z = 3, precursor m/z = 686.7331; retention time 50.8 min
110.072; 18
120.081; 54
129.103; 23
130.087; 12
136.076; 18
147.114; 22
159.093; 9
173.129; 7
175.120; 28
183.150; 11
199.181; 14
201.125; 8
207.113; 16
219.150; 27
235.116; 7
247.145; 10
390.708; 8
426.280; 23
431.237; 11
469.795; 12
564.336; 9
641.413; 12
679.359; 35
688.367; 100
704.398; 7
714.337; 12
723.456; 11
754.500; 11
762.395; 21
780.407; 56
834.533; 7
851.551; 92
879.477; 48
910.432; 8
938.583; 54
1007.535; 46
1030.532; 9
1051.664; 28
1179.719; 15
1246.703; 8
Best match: RFFIDTVQLSPLQRPIK [0.99]
Modifications: none; Molecular formula: C96H156N26O24; Precursor error: -0.5 ppm; Explained intensity: 65%; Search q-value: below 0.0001; Precursor neutral mass: 2057.177 Da
Interpreted peaks: 120.081 -> immonium F, 129.103 -> y1-H2O, 130.087 -> y1-NH3, 147.114 -> y1, 173.129 -> int TV-CO, 201.125 -> int TV, 390.708 -> b6(2+), 426.280 -> y7(2+), 431.237 -> b7-H2O(2+), 469.795 -> y8(2+), 564.336 -> b4, 641.413 -> y5, 679.359 -> b5, 754.500 -> y6, 762.395 -> b6-H2O, 780.407 -> b6, 851.551 -> y7, 879.477 -> b7, 938.583 -> y8, 1007.535 -> b8, 1051.664 -> y9, 1179.719 -> y10

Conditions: For digestion, trypsin was used. The fragmentation method was HCD.